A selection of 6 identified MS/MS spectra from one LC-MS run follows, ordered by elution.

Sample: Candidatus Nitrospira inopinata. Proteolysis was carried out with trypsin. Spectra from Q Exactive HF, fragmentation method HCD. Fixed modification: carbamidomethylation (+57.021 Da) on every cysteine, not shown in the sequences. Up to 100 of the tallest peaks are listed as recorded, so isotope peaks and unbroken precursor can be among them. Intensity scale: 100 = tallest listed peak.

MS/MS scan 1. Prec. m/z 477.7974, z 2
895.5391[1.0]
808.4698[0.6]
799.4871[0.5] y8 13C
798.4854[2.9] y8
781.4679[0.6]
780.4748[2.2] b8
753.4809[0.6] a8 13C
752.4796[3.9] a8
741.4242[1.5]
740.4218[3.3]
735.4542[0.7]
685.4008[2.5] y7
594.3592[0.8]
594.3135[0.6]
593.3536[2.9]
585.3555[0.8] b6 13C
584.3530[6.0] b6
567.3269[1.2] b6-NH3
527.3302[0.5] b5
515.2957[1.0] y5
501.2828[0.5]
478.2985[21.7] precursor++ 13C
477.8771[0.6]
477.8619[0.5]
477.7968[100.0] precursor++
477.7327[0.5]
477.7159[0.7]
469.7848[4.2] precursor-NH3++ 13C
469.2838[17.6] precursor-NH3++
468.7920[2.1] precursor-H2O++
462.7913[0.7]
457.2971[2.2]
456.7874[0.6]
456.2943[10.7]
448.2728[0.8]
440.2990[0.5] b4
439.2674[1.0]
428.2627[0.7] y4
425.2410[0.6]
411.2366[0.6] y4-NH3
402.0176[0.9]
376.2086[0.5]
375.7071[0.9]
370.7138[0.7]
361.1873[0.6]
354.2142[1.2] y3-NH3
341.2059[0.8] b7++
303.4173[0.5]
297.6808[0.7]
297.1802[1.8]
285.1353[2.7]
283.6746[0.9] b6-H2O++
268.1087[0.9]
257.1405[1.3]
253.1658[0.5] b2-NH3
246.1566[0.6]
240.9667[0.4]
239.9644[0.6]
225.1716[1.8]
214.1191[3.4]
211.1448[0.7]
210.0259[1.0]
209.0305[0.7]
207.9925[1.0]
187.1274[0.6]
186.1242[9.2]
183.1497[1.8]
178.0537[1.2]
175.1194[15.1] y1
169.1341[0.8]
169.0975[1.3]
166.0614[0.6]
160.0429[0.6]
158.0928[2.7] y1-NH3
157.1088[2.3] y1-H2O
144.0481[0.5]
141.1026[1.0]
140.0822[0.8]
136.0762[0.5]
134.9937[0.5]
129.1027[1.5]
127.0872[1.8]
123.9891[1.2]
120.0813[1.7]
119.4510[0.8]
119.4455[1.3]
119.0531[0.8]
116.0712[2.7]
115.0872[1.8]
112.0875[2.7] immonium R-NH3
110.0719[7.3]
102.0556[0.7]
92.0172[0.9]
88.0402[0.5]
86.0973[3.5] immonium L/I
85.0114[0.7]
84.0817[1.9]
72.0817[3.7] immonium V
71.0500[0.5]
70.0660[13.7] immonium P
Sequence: RLGLSGPVR [near certain, 99%]

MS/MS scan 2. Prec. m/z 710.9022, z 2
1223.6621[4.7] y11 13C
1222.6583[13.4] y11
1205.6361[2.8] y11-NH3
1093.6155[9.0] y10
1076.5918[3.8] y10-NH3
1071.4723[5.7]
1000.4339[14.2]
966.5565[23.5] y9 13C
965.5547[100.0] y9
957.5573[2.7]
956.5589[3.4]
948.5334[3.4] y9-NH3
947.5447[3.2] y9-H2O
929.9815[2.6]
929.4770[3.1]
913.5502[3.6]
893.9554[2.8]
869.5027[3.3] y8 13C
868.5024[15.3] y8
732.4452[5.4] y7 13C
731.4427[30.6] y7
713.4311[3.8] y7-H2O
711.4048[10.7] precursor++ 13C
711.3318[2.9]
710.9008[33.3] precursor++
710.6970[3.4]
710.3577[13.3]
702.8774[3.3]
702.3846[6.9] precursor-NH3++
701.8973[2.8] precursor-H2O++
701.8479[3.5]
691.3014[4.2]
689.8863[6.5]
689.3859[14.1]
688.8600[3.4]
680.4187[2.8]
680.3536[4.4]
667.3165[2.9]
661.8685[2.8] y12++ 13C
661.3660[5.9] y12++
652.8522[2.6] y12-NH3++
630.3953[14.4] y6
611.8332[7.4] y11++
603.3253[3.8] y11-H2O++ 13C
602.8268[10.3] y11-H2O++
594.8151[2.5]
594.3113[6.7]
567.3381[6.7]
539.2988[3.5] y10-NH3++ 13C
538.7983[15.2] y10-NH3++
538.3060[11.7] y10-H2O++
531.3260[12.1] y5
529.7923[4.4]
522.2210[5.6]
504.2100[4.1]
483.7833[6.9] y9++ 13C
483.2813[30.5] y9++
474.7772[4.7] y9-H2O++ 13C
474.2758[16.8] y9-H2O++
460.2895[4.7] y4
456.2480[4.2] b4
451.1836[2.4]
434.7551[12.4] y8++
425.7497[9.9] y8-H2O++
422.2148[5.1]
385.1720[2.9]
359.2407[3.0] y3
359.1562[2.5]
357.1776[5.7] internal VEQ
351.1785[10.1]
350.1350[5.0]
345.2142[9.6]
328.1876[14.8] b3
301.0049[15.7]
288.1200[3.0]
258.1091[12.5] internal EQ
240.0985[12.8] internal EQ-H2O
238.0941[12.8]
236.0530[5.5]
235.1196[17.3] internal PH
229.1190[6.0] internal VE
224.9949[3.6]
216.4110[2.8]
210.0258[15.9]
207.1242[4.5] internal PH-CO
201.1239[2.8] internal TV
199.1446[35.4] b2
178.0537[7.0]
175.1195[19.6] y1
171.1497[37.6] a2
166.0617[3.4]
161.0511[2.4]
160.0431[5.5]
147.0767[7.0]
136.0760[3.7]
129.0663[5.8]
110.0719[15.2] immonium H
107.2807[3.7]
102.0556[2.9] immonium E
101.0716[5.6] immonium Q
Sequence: VVEQPHTVATAIR [near certain, 99%]

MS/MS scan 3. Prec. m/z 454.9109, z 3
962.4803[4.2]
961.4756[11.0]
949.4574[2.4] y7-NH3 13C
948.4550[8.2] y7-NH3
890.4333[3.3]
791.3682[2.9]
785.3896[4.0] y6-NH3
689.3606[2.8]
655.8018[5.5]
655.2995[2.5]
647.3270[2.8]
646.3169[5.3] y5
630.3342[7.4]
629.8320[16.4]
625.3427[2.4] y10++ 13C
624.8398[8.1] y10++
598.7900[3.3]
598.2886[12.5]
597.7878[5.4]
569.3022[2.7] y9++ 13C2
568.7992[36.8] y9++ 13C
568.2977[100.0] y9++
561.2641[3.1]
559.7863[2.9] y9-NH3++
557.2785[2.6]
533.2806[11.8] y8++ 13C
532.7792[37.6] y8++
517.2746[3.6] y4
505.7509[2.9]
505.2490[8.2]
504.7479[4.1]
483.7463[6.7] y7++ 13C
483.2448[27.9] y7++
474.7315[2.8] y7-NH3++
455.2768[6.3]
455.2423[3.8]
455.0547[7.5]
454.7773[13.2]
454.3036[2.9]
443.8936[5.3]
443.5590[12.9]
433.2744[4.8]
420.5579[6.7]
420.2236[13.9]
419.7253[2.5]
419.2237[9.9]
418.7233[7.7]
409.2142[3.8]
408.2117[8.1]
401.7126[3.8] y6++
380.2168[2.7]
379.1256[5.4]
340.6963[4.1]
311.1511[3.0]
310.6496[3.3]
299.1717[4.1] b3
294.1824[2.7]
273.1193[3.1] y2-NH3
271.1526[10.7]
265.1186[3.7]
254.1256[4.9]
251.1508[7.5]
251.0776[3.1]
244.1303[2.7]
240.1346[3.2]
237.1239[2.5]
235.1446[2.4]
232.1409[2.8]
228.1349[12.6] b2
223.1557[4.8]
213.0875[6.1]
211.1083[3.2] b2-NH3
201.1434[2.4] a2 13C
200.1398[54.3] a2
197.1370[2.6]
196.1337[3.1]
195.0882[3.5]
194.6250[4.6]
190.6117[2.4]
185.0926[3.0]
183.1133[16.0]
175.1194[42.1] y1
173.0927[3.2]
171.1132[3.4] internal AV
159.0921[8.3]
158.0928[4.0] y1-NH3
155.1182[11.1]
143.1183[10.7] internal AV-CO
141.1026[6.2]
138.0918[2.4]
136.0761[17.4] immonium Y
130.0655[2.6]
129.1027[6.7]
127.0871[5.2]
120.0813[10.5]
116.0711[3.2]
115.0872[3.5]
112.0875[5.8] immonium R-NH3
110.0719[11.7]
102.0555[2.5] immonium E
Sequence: NLAVYREQVDR [near certain, 99%]

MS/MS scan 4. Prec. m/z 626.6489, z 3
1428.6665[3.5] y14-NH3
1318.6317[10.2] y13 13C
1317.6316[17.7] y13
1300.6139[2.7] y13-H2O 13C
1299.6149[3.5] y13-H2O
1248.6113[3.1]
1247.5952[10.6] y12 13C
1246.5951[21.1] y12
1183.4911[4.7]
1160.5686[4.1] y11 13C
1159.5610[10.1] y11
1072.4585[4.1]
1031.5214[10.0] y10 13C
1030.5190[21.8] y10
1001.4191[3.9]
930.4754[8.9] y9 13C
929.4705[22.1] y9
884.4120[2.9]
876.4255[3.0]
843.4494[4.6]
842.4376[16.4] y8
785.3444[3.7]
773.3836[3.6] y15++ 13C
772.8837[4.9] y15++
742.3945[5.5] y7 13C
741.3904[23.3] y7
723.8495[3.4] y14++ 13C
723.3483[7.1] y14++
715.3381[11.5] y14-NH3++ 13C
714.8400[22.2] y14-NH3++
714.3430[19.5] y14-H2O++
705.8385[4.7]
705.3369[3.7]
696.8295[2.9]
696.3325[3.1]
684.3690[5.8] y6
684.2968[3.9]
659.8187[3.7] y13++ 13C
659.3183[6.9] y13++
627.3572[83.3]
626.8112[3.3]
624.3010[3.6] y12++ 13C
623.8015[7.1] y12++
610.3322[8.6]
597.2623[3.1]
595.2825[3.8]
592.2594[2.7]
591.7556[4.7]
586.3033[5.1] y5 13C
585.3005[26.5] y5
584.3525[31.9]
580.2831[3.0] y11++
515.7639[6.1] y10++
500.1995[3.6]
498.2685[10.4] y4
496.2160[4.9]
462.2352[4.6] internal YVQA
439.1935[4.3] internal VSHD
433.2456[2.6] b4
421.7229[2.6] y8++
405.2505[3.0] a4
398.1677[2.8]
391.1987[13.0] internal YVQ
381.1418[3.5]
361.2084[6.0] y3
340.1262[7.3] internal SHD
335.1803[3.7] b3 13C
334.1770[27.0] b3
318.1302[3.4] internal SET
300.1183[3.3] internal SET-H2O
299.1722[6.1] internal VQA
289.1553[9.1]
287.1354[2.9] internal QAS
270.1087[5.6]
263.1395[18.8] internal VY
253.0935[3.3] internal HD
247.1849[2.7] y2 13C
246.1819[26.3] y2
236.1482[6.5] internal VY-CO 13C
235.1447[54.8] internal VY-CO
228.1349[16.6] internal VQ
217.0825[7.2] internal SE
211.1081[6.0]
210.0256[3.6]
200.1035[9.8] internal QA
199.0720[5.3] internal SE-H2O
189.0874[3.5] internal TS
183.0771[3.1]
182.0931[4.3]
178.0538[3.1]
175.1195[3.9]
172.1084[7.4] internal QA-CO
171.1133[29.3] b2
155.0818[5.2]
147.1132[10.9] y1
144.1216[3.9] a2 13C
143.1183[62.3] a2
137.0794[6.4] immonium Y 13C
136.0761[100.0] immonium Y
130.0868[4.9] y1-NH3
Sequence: AVYVQASETSTGVSHDVK [near certain, 99%]

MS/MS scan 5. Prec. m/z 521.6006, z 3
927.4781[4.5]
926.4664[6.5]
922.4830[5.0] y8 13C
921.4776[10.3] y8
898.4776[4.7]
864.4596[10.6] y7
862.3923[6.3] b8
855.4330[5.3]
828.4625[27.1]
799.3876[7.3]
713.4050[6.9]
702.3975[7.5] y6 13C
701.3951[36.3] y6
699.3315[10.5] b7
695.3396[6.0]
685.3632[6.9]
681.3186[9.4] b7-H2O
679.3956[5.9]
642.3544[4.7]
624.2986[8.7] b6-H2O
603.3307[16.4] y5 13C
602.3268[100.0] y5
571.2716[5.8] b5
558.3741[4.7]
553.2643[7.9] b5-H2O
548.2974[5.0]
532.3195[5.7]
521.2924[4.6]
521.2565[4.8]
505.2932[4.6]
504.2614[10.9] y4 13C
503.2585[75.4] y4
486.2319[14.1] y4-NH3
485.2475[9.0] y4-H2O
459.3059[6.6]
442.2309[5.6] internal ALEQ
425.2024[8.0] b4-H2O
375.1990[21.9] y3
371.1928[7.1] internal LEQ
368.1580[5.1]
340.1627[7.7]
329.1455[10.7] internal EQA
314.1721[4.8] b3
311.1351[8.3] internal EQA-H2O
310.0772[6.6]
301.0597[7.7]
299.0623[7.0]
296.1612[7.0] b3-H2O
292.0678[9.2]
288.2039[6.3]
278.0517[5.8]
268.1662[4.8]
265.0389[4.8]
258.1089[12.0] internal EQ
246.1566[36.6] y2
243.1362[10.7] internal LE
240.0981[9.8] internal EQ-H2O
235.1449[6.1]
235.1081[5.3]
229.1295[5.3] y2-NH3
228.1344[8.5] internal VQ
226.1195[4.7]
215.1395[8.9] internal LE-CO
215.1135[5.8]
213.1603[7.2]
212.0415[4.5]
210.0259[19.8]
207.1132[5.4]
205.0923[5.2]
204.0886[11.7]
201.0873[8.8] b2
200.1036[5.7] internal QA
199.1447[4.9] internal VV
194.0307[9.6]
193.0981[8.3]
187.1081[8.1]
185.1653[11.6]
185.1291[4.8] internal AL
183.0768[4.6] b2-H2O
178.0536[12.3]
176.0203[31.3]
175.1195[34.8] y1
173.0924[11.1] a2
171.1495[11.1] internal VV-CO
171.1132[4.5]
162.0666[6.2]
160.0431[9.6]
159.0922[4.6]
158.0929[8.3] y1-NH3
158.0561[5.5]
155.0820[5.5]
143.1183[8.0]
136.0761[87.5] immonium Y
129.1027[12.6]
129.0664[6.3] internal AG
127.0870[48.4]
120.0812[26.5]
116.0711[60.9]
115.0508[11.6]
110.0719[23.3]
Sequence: EALEQAGYVVQEAR [near certain, 99%]

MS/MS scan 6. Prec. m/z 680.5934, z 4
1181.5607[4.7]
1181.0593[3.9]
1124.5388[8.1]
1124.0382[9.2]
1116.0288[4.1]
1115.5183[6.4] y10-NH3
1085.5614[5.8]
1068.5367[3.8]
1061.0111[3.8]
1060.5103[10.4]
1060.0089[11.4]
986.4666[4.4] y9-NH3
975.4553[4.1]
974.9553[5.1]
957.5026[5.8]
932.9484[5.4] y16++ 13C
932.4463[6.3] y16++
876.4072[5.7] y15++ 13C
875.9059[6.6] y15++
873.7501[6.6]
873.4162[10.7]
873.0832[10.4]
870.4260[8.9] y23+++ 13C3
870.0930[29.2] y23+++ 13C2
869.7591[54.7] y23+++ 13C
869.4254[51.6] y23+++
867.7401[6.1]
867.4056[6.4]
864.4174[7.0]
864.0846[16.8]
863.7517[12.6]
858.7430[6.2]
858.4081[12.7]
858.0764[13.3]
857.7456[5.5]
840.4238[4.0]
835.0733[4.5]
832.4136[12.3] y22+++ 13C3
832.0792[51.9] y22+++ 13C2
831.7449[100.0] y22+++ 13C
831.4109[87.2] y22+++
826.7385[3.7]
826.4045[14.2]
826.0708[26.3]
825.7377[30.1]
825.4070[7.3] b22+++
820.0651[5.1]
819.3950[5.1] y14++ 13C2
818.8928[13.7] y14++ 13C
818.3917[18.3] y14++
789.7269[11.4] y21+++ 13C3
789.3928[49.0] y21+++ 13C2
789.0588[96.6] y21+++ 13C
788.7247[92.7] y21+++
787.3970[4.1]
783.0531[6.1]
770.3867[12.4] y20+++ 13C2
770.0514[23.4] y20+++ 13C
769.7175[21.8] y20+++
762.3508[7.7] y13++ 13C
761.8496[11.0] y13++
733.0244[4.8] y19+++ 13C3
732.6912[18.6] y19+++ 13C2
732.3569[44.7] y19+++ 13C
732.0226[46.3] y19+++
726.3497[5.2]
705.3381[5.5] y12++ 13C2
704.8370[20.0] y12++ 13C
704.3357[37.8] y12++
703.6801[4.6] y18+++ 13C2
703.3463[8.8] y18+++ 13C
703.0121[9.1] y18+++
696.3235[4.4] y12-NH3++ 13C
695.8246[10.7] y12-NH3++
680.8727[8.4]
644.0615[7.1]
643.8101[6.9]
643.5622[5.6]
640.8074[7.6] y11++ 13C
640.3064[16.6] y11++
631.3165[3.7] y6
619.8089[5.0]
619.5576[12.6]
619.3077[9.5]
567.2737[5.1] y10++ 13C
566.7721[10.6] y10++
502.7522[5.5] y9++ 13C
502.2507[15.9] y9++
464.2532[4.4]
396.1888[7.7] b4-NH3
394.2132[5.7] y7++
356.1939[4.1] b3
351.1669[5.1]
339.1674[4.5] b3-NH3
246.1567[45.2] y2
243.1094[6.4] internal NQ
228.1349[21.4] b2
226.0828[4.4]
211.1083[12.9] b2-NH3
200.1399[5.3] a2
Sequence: LNQGLSSRLDLDQFESERANAEAR [near certain, 99%]